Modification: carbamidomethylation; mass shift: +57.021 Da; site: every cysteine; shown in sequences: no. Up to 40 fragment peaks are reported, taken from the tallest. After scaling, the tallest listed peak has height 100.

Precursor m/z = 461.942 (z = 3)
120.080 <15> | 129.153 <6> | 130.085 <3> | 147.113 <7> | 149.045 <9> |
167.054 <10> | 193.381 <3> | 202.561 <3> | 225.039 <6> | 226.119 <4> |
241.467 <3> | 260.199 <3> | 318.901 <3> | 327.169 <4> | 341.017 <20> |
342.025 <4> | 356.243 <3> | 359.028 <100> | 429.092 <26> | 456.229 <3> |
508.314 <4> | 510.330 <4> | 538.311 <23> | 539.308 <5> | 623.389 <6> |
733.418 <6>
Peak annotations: y1 (147.113), y2 (260.199), y4 (508.314), y6 (733.418), b5 (538.311), y1-NH3 (130.085), a3 (356.243), internal PQT (327.169), F immonium (120.080)
Assignment: RNLPGIPQTFLK (prob. 90%)
Modifications: none
Theoretical neutral mass: 1382.8034 Da
Bonds covered: 5 of 11
Taxon: Streptococcus pneumoniae
Precursor neutral mass: 1382.804 Da
Order not shown by the fragments: R1-G5, P7-Q8, T9-F10

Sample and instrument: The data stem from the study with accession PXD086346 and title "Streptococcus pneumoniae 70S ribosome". Sample organism: Streptococcus pneumoniae TIGR4. The digesting enzyme was trypsin. Instrument of acquisition: Q Exactive HF.